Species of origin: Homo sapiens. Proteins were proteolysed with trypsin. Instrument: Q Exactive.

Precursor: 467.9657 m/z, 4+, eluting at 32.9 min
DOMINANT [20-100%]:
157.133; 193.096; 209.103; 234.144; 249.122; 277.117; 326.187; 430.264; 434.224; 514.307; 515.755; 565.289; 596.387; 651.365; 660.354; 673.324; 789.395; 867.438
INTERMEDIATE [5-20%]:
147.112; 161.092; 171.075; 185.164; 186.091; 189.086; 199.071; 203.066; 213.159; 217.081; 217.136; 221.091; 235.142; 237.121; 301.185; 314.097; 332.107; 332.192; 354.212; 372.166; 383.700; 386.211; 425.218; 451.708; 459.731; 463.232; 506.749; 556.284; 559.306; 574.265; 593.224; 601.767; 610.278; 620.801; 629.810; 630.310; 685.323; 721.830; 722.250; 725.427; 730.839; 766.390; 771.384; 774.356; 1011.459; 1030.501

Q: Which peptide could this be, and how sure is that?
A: GYTSDSEVYTDHGRPGK (prob. 99%)

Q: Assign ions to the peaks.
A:
147.112 → y1
301.185 → y3
514.307 → y5
651.365 → y6
326.187 → y6++
766.390 → y7
383.700 → y7++
867.438 → y8
434.224 → y8++
1030.501 → y9
515.755 → y9++
565.289 → y10++
629.810 → y11++
673.324 → y12++
730.839 → y13++
774.356 → y14++
221.091 → b2
425.218 → y8-H2O++
506.749 → y9-H2O++
556.284 → y10-H2O++
620.801 → y11-H2O++
721.830 → y13-H2O++
593.224 → b6-H2O
193.096 → a2
161.092 → int TS-CO
171.075 → int TS-H2O
189.086 → int TS
199.071 → int SE-H2O
203.066 → int SD
217.081 → int SE
314.097 → int DSE-H2O
332.107 → int DSE
630.310 → y11++ isotope

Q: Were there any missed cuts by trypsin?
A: Count: 0.

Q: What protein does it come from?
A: Golgi-specific brefeldin A-resistance guanine nucleotide exchange factor 1 (GBF1, Q92538), residues 1316 to 1332.